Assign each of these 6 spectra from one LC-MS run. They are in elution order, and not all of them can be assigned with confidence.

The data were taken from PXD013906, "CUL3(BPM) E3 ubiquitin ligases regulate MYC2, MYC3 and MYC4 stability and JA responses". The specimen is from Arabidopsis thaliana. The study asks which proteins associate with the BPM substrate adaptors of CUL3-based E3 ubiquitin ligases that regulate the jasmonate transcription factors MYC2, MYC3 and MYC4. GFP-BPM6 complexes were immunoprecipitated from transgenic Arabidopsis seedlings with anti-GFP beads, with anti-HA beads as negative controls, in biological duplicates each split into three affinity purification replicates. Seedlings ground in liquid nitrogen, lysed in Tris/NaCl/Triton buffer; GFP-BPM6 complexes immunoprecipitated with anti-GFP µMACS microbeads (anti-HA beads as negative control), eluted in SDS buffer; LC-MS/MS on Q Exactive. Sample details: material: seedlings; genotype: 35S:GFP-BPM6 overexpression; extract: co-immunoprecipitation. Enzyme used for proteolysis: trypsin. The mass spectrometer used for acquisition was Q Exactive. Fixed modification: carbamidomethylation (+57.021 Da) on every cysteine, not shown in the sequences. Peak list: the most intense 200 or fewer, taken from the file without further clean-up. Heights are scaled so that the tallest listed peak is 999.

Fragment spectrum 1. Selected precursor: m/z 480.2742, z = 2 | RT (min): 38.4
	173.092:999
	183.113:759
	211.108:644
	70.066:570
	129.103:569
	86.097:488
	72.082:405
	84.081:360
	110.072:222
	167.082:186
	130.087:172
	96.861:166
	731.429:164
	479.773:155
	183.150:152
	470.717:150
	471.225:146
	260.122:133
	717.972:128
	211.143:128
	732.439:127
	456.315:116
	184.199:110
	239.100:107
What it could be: none found

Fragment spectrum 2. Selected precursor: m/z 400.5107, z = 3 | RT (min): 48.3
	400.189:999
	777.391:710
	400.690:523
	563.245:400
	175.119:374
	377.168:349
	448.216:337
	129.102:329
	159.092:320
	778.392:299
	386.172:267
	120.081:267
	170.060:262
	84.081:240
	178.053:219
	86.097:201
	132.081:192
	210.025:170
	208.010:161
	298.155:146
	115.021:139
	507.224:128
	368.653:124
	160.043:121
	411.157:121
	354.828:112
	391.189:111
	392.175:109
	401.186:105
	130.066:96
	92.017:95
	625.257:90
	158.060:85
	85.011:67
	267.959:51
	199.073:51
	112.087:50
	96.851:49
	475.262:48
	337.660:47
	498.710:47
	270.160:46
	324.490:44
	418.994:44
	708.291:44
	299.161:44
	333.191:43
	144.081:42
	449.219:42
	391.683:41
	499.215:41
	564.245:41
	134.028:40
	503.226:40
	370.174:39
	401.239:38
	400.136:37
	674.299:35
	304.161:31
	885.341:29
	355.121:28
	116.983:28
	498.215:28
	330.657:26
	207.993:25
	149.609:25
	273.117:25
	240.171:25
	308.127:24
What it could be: no confident match

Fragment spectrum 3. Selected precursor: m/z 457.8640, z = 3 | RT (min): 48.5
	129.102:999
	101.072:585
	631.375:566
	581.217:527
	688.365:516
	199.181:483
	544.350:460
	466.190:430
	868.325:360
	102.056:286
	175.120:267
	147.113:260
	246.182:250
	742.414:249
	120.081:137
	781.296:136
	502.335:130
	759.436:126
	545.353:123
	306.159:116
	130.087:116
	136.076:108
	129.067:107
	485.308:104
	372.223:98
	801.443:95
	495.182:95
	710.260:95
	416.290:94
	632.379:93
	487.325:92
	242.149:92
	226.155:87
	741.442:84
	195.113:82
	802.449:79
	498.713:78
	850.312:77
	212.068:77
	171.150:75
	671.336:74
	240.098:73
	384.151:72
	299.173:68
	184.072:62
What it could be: unidentified

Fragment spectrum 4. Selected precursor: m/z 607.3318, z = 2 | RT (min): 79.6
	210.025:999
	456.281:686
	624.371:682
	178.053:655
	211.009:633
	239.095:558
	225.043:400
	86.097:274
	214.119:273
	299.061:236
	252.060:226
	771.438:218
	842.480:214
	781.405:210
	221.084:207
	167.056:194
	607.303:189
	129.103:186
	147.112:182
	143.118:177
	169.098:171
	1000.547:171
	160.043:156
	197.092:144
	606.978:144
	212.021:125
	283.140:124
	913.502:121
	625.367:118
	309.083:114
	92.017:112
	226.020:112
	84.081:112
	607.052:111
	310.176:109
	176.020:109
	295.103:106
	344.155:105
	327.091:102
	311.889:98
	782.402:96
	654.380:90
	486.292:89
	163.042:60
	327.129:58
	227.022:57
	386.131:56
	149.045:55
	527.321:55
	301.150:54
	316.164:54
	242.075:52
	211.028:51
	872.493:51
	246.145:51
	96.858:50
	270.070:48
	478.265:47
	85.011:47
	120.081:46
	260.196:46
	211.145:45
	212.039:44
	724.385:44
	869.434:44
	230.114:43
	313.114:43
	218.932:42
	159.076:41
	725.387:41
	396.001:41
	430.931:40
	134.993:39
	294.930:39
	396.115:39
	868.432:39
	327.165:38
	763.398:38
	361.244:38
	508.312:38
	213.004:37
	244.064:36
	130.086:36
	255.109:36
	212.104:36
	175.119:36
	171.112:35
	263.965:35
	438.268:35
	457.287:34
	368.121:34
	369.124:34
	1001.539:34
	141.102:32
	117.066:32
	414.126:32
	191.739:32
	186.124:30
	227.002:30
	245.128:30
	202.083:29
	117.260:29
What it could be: unassigned

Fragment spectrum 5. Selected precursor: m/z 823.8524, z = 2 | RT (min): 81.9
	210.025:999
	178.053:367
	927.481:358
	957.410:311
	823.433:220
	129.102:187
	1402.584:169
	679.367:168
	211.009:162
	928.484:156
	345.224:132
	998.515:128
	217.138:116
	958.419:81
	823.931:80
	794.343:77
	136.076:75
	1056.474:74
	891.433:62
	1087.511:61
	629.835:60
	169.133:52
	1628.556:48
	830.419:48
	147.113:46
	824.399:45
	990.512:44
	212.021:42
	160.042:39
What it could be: {"LMGCEVYSSCDGIR": 0.90}
Stretches of unproven order: L1-M2, G3-E5, S8-D11, G12-R14
Peak identities:
* 136.076 = imm Y
* 217.138 = a2
* 345.224 = y3
* 794.343 = y7
* 957.410 = y8
* 958.419 = y8 iso1
* 1056.474 = y9
* 1402.584 = y12

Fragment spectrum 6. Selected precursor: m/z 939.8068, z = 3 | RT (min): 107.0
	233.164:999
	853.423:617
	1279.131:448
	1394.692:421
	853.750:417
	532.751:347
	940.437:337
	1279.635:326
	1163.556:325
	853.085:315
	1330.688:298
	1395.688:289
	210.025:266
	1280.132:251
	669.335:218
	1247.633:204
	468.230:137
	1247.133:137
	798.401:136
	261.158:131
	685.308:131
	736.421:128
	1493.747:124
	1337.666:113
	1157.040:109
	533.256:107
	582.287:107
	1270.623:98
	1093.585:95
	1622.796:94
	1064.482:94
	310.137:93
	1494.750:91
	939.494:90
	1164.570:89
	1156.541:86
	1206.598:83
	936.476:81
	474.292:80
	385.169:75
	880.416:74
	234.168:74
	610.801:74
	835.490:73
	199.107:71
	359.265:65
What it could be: {"FIPTEKNDIHEVGPM[Oxidation]EEVVYDLVK": 0.90}
Stretches of unproven order: F1-I2, P3-H10, P14-M15, V19-Y20, L22-K24
Peak identities:
* 199.107 = internal-PT
* 233.164 = a2
* 234.168 = a2 iso1
* 261.158 = b2
* 359.265 = y3
* 474.292 = y4
* 669.335 = y11(2+)
* 736.421 = y6
* 835.490 = y7
* 853.085 = y22(3+)
* 853.423 = y22(3+) iso1
* 1093.585 = y9
* 1163.556 = b20-18(2+)
* 1247.133 = y22-64(2+)
* 1247.633 = y22-64(2+) iso1
* 1270.623 = y22-17(2+)
* 1279.131 = y22(2+)
* 1279.635 = y22(2+) iso1
* 1280.132 = y22(2+) iso2
* 1330.688 = y12-64
* 1337.666 = y11
* 1394.692 = y12
* 1395.688 = y12 iso1
* 1493.747 = y13
* 1494.750 = y13 iso1
* 1622.796 = y14